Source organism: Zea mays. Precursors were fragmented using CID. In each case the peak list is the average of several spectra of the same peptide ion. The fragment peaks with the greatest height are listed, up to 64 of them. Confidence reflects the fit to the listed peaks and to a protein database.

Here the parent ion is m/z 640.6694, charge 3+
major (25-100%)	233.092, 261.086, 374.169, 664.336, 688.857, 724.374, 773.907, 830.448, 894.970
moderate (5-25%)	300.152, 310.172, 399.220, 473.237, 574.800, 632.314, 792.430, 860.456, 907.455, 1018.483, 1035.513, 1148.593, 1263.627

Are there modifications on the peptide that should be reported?
No modifications to list.

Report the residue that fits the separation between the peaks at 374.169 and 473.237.
The interval measures 99.068 and matches valine (V), residue mass 99.068.

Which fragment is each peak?
y2 at 310.172; y5 at 664.336; y6 at 792.430; y7 at 907.455; y8 at 1035.513; y9 at 1148.593; y9^2 at 574.800; y10 at 1263.627; y10^2 at 632.314; y11^2 at 688.857; y12^2 at 724.374; y13^2 at 773.907; y14^2 at 830.448; y15^2 at 894.970; b2 at 261.086; b3 at 374.169; b4 at 473.237; y8-NH3 at 1018.483; a2 at 233.092; internal-AID at 300.152; internal-VAID at 399.220

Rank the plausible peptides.
MELVAIDLQDKPAWYK
Probability correct: 0.99

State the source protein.
Protein IN2-1 (IN2-1, P49248), residues 60 to 75.

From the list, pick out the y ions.
y2, y5, y6, y7, y8, y9, y10, y11, y12, y13, y14 and y15.

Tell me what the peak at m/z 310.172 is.
The peak at m/z 310.172 is the ion y2, which here means the last 2 residues (YK), charge 1+.